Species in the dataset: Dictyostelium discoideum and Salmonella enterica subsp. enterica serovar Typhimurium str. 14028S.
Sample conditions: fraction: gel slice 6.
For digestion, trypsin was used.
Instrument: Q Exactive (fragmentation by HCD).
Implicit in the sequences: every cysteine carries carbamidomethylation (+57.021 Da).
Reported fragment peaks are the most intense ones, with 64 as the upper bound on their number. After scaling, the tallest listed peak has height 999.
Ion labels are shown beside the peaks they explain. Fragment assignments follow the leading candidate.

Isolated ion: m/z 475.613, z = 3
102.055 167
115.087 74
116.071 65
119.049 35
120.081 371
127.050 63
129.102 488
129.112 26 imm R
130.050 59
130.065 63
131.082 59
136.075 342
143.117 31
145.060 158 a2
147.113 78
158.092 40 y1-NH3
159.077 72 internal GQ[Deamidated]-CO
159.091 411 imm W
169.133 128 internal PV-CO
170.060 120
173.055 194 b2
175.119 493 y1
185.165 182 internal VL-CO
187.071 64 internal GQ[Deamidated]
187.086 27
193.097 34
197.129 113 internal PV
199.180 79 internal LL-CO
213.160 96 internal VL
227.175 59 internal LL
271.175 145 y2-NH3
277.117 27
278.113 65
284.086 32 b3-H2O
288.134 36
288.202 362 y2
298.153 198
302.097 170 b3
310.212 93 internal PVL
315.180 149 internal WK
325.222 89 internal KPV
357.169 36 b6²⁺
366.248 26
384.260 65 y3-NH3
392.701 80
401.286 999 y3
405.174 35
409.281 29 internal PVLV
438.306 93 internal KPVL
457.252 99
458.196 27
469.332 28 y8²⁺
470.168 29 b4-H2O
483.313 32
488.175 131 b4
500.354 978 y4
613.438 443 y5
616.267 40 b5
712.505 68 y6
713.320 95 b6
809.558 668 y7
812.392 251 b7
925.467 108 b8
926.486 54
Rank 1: DGQ[Deamidated]WKPVLVLLR
Match confidence: 0.99
Modified residues: deamidation on Q3; Elemental formula: C67H109N17O17; Source protein: Actin-related protein 2/3 complex subunit 1 (arcA, O96622); Position in protein: 85-96; Precursor neutral mass: 1423.817 Da; Residues whose order the peaks leave open: D1-G2